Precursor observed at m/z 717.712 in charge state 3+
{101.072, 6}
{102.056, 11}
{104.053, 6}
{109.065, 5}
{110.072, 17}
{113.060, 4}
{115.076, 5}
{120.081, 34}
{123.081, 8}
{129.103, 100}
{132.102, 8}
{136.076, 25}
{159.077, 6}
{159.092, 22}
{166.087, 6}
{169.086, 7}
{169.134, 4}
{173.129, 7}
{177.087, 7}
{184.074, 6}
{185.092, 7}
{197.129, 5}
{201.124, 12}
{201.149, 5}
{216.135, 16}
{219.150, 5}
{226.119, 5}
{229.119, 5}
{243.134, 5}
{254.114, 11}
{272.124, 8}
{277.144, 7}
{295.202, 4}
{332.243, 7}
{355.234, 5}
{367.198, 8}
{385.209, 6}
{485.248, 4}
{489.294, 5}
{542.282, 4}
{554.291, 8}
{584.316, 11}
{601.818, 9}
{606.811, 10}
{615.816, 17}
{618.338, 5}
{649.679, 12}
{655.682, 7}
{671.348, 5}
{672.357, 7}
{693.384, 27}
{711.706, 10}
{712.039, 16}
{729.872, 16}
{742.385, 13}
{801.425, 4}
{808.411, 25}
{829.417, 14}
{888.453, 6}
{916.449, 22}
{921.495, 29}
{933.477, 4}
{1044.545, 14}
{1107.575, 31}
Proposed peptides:
  [+42.0106]-AGRSAVSASSKWLDGFRKW (99%)
Mods: acetylation on the N-terminus | Molecular formula: C97H147N29O27 | Share of listed intensity explained: 52% | Bond coverage: 11 of 18 | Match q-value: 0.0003 | Source protein: Cytochrome b-c1 complex subunit 7 (Uqcrb, Q9D855) | Location: 2-20 | Organism: Mus musculus
Peak identities: imm(F) at 120.081 | int. SA at 159.077 | imm(W) at 159.092 | int. LD-CO at 201.124 | int. SK at 216.135 | int. LD at 229.119 | b5 at 485.248 | y3 at 489.294 | y8 2+ at 554.291 | b6 at 584.316 | b12-H2O 2+ at 606.811 | b12 2+ at 615.816 | y9 2+ at 618.338 | b7 at 671.348 | b13 2+ at 672.357 | y5 at 693.384 | prec-H2O 3+ at 711.706 | prec-NH3 3+ at 712.039 | b14 2+ at 729.872 | b8 at 742.385 | a9 at 801.425 | y6 at 808.411 | b9 at 829.417 | a10 at 888.453 | b10 at 916.449 | y7 at 921.495 | b11 at 1044.545 | y8 at 1107.575

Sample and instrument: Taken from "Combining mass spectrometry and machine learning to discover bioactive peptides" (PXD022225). organism=Mus musculus. Experimental condition: material: brain; strain: C57BL/KS; genotype: Lepr db/+; health: lean control; time: age 15 weeks. The spectra come from peptides that were not subjected to protease digestion. Method used for fragmentation: HCD.